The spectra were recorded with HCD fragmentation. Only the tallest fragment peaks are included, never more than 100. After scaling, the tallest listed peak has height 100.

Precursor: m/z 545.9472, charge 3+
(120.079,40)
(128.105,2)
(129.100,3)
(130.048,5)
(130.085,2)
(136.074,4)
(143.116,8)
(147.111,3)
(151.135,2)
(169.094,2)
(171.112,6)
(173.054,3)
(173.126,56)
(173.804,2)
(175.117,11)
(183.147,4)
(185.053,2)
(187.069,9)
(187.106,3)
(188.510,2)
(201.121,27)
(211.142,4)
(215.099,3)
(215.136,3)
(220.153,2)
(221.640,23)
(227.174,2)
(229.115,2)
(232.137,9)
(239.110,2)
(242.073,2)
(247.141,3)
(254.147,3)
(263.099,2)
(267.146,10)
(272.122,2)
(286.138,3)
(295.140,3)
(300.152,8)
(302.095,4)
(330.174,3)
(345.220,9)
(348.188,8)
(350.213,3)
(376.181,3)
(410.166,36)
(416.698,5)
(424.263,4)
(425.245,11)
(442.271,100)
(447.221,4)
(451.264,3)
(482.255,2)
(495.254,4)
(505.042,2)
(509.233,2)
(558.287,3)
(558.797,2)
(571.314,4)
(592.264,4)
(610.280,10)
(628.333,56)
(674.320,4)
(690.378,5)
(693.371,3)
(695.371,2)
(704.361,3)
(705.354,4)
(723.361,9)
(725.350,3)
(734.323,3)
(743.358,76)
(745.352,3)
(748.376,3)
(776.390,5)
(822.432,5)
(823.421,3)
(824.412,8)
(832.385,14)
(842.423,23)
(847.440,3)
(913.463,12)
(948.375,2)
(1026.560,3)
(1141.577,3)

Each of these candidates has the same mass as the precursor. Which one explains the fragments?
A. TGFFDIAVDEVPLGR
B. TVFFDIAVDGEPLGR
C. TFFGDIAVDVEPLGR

The answer is TVFFDIAVDGEPLGR, option B. Matched b and y ions by option: 5 for A, 16 for B and 6 for C.

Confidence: 99%
Peaks accounted for:
442.27  y4
743.36  y7
628.33  y6
173.13  a2
120.08  F immonium
410.17  FFD internal
201.12  b2
842.42  y8
221.64  y4 2+
913.46  y9
425.25  y4-NH3
175.12  y1
610.28  b5
267.15  FF-CO internal
232.14  y2
345.22  y3
187.07  GE internal
723.36  b6
300.15  DIA internal
824.41  y8-H2O
143.12  AV-CO internal
348.19  b3
171.11  AV internal
776.39  b7-H2O
592.26  b5-H2O
571.31  y5
705.35  b6-H2O
447.22  FDIA internal
302.10  DGE internal
495.25  b4
211.14  PL internal
424.26  y4-H2O
183.15  PL-CO internal
376.18  FDI internal
295.14  FF internal
173.05  DG internal
215.10  VD internal
187.11  VD-CO internal
286.14  AVD internal
1141.58  y11
247.14  VF internal
330.17  b3-H2O
725.35  y7-H2O
229.12  DI internal
263.10  FD internal
509.23  VFFD internal
695.37  a6
272.12  VDG internal